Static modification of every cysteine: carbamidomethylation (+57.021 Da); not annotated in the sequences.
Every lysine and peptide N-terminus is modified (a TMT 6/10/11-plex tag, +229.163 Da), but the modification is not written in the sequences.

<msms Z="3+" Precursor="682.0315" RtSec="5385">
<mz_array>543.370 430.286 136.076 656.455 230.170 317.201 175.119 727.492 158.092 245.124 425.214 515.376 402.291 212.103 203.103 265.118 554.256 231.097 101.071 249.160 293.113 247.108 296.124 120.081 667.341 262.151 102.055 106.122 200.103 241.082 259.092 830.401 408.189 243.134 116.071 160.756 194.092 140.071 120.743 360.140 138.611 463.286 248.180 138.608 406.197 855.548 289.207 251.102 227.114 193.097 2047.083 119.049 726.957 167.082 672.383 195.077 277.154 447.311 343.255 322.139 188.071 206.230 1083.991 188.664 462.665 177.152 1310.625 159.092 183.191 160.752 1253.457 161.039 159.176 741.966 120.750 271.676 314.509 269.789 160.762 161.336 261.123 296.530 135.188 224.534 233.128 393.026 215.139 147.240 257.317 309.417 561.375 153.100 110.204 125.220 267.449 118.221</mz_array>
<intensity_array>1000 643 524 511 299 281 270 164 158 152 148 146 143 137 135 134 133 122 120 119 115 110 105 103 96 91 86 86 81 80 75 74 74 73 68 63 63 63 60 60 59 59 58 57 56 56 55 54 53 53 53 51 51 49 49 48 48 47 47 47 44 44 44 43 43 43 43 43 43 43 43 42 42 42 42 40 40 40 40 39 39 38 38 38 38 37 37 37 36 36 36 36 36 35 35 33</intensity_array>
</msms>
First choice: SLLLAQTEEYIEYSR
Posterior probability: 0.99
Modifications: only the fixed ones; Molecular formula: C89[13C]4H147N20[15N]O30; Mass error: -0.0 ppm; Explained intensity: 68%; Backbone bonds with an ion: 12 of 14; Protein match: Pre-mRNA-splicing factor Slu7 (Slu7, Q9VAQ7); Residues: 359-373; Organism: Drosophila melanogaster; Measured neutral mass: 2043.073 Da; Stretches of unproven order: T7-E9
Fragment annotation:
* 101.071 = immonium Q
* 102.055 = immonium E
* 136.076 = immonium Y
* 158.092 = y1-NH3
* 175.119 = y1
* 200.103 = int. AQ
* 203.103 = int. TE-CO
* 215.139 = int. IE-CO
* 230.170 = intact tag
* 231.097 = int. TE
* 241.082 = int. EE-H2O
* 243.134 = int. IE
* 245.124 = y2-NH3
* 249.160 = int. YI-CO
* 251.102 = int. YS
* 259.092 = int. EE
* 262.151 = y2
* 265.118 = int. EY-CO
* 277.154 = int. YI
* 289.207 = a1
* 293.113 = int. EY
* 317.201 = b1
* 360.140 = int. TEE
* 402.291 = a2
* 406.197 = int. EYI
* 408.189 = y3-NH3
* 425.214 = y3
* 430.286 = b2
* 515.376 = a3
* 543.370 = b3
* 554.256 = y4
* 656.455 = b4
* 667.341 = y5
* 727.492 = b5
* 830.401 = y6
* 855.548 = b6

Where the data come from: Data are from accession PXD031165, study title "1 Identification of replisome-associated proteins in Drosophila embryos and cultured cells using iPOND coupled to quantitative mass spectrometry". The sample originates from Drosophila melanogaster. EdU pulse (about 10 min) or thymidine chase (30 min), formaldehyde fixation, click biotinylation, streptavidin capture; trypsin digestion, TMT10plex labelling, MudPIT LC-MS/MS on Exploris 480 (embryos) or Q Exactive HF (S2 cells), Proteome Discoverer search results. Sample details: material: whole embryos; time: 3-5 h after egg laying (post-MZT); extract: iPOND streptavidin pull-down of EdU-labelled nascent chromatin; multiplexed conditions: EdU pulse and thymidine chase replicates. Digestion protease: trypsin. Ion dissociation was performed by HCD.